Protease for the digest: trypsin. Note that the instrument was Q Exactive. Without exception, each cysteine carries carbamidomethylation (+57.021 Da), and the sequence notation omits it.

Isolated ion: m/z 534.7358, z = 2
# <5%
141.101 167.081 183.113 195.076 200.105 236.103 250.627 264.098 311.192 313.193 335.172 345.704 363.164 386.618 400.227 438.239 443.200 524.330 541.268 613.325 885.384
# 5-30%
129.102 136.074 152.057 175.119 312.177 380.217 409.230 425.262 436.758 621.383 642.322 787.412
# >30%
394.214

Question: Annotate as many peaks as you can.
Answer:
- y1+ +R, 175.12
- y2+ +H, 312.18
- y3+ +L, 425.26
- y4+ +V, 524.33
- y5+ +P, 621.38
- y5++, 311.19
- y6-H3PO4++, 345.70
- b2-H3PO4+, 183.11

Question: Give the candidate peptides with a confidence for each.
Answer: LS[Phospho]S[Phospho]PVLHR
Assignment confidence: 99%